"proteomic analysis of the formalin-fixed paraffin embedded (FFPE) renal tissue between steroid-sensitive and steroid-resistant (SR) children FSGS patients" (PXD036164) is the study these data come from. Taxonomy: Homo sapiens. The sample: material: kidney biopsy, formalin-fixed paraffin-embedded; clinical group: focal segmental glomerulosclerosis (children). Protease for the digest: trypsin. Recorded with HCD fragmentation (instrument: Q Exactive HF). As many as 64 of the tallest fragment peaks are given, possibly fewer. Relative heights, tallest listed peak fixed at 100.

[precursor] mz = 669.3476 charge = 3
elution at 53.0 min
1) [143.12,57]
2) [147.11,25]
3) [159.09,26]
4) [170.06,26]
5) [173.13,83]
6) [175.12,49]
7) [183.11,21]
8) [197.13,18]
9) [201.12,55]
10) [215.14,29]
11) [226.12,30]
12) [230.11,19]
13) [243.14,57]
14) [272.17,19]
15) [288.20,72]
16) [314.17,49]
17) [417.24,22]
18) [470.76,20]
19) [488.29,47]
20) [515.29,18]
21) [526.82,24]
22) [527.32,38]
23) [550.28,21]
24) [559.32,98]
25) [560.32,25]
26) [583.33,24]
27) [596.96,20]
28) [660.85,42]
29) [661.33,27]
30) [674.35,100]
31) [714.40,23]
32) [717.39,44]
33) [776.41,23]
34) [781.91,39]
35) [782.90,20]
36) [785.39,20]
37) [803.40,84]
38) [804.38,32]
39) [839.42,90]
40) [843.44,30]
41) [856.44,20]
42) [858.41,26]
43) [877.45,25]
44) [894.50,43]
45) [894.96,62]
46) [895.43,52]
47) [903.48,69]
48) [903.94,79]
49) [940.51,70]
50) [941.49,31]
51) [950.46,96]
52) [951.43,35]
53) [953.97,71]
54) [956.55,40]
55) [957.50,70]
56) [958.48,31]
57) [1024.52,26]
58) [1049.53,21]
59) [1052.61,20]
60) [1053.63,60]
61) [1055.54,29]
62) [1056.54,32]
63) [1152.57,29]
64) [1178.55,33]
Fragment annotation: 175.12 [y1]; 288.20 [y2]; 417.24 [y3]; 488.29 [y4]; 559.32 [y5]; 674.35 [y6]; 803.40 [y7]; 950.46 [y8]; 1049.53 [y9]; 1178.55 [y10]; 660.85 [y11++]; 717.39 [y12++]; 781.91 [y13++]; 839.42 [y14++]; 953.97 [y16++]; 201.12 [b2]; 957.50 [b8]; 1056.54 [b9]; 785.39 [y7-H2O]; 183.11 [b2-H2O]; 173.13 [a2]; 215.14 [int. EL-CO]; 230.11 [int. TQ]; 243.14 [int. EL]; 314.17 [int. AEI]
Putative peptide: VTQDELK[+14.0157]EVFEDAAEIR
Match probability: 0.75
Other candidates: VTQDELKE[+14.0157]VFEDAAEIR [0.10]; other [0.15]
Too few site-determining ions to place the modification firmly.
Observed mass: 2005.021 Da